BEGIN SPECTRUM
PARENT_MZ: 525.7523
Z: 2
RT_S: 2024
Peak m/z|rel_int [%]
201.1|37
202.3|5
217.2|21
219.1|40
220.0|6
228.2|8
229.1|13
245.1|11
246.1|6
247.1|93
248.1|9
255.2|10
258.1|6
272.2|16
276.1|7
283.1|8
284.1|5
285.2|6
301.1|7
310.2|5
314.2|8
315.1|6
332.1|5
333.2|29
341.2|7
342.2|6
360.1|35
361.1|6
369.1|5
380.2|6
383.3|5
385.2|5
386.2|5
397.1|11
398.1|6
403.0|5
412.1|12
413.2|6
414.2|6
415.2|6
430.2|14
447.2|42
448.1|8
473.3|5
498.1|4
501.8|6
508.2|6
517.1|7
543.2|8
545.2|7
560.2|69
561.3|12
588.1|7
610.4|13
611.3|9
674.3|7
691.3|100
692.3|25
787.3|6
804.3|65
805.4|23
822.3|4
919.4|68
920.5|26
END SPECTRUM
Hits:
1) MDIMLNGEK [0.99]
Modifications: none; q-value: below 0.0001; From protein: Elongation factor 4 (lepA, P37949); Order taken from the database: E8-K9
Peak identities: y2 at 276.1 | y3 at 333.2 | y4 at 447.2 | y5 at 560.2 | y6 at 691.3 | y7 at 804.3 | y8 at 919.4 | b2 at 247.1 | b3 at 360.1 | y2-H2O at 258.1 | y4-NH3 at 430.2 | y5-NH3 at 543.2 | y6-NH3 at 674.3 | y7-NH3 at 787.3 | b2-H2O at 229.1 | a2 at 219.1 | a3 at 332.1 | b3 iso1 at 361.1 | y4 iso1 at 448.1 | y5 iso1 at 561.3 | y6 iso1 at 692.3 | y7 iso1 at 805.4 | y8 iso1 at 920.5

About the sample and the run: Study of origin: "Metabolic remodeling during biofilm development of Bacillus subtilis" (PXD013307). Material from Bacillus subtilis subsp. subtilis NCIB 3610 = ATCC 6051 = DSM 10 was analysed. Sample details: strain: NCIB 3610; material: pellicle biofilm cells; time: 28 h. Enzymatic digestion was performed using trypsin. Precursor fragmentation: HCD. The fragment scans are low resolution (about ±0.5 m/z).